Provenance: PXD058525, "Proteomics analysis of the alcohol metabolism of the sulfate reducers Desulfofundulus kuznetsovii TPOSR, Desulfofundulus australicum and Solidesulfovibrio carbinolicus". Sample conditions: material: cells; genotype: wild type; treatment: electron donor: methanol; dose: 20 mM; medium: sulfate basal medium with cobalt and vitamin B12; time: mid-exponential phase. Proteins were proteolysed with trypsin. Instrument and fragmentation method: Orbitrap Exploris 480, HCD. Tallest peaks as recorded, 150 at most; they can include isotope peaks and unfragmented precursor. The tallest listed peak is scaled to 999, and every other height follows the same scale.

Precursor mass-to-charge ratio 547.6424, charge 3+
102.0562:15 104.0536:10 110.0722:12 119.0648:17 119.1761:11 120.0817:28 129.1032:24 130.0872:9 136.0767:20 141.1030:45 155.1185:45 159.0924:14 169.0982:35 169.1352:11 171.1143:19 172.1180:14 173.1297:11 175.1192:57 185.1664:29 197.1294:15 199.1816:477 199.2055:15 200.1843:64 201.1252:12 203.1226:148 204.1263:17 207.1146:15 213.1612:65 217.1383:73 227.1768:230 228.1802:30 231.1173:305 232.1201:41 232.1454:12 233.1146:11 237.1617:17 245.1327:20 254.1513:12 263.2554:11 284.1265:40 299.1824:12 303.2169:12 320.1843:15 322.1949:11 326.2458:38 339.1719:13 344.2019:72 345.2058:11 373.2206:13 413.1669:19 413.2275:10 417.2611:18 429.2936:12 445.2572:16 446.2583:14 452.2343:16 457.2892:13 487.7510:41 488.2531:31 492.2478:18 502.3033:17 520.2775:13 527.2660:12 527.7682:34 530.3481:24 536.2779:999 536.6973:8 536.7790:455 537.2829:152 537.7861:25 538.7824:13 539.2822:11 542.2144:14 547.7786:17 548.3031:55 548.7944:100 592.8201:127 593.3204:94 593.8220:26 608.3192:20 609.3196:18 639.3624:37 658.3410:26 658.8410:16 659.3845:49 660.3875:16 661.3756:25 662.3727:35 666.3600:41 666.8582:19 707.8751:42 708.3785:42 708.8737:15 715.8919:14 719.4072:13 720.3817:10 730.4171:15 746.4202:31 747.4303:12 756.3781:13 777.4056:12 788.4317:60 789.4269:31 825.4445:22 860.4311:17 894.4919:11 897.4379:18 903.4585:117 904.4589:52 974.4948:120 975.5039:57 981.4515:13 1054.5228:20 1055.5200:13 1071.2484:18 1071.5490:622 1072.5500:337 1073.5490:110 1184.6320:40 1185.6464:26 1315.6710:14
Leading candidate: IIVMIPADEELNKR - 0.99
Mods: none; Calculated monoisotopic mass: 1639.8967 Da; Precursor error: +5.3 ppm; Matched intensity: 83%; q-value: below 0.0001; Order not shown by the fragments: none
Peak annotations: [(102.0562, "immonium E"), (104.0536, "immonium M"), (141.1030, "PA-CO internal"), (169.0982, "PA internal"), (175.1192, "y1+"), (185.1664, "IV-CO internal"), (199.1816, "a2+"), (200.1843, "a2+ isotope"), (203.1226, "VM-CO internal"), (204.1263, "VM-CO internal isotope"), (213.1612, "IV internal"), (217.1383, "MI-CO internal"), (227.1768, "b2+"), (228.1802, "b2+ isotope"), (231.1173, "VM internal"), (232.1201, "VM internal isotope"), (245.1327, "MI internal"), (284.1265, "PAD internal"), (303.2169, "y2+"), (326.2458, "b3+"), (344.2019, "IVM internal"), (345.2058, "IVM internal isotope"), (413.1669, "PADE internal"), (417.2611, "y3+"), (429.2936, "a4+"), (452.2343, "y7++"), (457.2892, "b4+"), (487.7510, "y8++"), (488.2531, "y8++ isotope"), (527.7682, "y9-NH3++"), (530.3481, "y4+"), (536.2779, "y9++"), (536.7790, "y9++ isotope"), (537.2829, "y9++ 2nd isotope"), (537.7861, "y9++ 3rd isotope"), (542.2144, "PADEE internal"), (592.8201, "y10++"), (593.3204, "y10++ isotope"), (593.8220, "y10++ 2nd isotope"), (658.3410, "y11++"), (658.8410, "y11++ isotope"), (659.3845, "y5+"), (660.3875, "y5+ isotope"), (707.8751, "y12++"), (708.3785, "y12++ isotope"), (708.8737, "y12++ 2nd isotope"), (788.4317, "y6+"), (903.4585, "y7+"), (904.4589, "y7+ isotope"), (974.4948, "y8+"), (975.5039, "y8+ isotope"), (1054.5228, "y9-NH3+"), (1055.5200, "y9-NH3+ isotope"), (1071.5490, "y9+"), (1072.5500, "y9+ isotope"), (1073.5490, "y9+ 2nd isotope"), (1184.6320, "y10+"), (1315.6710, "y11+")]